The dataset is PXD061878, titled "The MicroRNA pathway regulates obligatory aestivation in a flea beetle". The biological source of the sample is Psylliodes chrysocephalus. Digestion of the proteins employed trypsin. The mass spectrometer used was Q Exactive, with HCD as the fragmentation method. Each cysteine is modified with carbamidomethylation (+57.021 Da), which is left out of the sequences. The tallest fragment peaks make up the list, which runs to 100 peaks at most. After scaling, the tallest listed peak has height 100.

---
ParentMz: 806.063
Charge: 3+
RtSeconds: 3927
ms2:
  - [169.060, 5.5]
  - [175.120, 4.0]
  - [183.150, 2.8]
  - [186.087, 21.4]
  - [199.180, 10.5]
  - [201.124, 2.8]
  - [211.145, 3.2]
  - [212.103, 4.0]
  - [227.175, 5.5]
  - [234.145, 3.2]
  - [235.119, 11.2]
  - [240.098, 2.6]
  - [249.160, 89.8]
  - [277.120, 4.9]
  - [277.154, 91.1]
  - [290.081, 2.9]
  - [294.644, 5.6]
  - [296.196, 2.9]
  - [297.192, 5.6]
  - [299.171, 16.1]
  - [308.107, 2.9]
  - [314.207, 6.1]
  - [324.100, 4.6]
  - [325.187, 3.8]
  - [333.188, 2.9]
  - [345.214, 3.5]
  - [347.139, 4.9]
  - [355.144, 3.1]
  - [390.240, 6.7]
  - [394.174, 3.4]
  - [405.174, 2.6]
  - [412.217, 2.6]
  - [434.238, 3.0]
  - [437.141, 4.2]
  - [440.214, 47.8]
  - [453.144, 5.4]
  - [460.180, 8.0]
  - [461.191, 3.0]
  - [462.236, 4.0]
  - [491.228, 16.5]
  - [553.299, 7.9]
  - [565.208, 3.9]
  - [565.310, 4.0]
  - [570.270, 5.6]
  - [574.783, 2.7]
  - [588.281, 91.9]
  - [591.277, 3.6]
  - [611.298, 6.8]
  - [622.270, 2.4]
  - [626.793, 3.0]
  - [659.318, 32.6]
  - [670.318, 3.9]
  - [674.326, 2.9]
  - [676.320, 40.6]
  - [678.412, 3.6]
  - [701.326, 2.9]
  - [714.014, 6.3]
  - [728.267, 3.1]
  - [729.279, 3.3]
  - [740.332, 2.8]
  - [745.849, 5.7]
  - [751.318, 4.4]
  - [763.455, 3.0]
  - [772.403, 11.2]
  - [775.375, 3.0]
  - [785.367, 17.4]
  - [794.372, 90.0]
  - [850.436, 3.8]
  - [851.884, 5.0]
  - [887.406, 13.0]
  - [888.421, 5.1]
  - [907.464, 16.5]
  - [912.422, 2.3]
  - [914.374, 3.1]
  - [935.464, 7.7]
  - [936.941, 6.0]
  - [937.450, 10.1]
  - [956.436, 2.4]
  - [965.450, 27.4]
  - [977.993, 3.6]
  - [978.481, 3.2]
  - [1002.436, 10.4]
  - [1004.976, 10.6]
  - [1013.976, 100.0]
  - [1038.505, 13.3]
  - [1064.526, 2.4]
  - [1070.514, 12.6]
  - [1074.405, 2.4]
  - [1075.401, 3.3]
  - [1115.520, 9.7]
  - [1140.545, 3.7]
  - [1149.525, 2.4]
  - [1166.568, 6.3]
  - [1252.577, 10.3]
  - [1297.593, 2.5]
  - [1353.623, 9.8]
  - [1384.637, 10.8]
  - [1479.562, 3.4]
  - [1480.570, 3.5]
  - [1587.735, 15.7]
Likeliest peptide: YILPGGIDPHTHLDFEFMGTR, probability 0.99
Formula: C111H162N28O31S; Theoretical neutral mass: 2415.1682 Da; Share of listed intensity explained: 61%; Bond coverage: 16 of 20; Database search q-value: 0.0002; Organism: Psylliodes chrysocephalus; Neutral mass: 2415.167 Da; Residues whose order the peaks leave open: Y1-I2, G6-I7, F17-M18, G19-T20
Fragment annotation:
ion	m/z
y18^2	1013.976
b2	277.154
y13^2	794.372
a2	249.160
internal PGGID	440.214
y18^3	676.320
y17^2	965.450
y13-H2O^2	785.367
y13	1587.735
y7	887.406
y19^2	1070.514
internal PH	235.119
y18-H2O^2	1004.976
internal IL-CO	199.180
y8	1002.436
y10	1252.577
y16^2 iso1	937.450
y11	1353.623
y9	1115.520
y5	611.298
b3	390.240
y19^3	714.014
y16^2	936.941
y12^2	745.849
internal IL	227.175
y14^2	851.884
internal FE	277.120
internal PGG	212.103
y1	175.120
internal LPGG	325.187
internal LP	211.145
y10^2	626.793
y3	333.188
y6	740.332
internal LP-CO	183.150
y17-H2O^2	956.436
Apparently also in the isolation window: GQLYCEYCFEQYLAPPCSK, charge 3, m/z 805.02; its peaks: b2 186.087, y2 234.145, b3 299.171, y3 394.174, b4 462.236, y4 491.228, y5 588.281, b5 622.270, y6 659.318, y7 772.403, b7 914.374, y8 935.464, b8 1074.405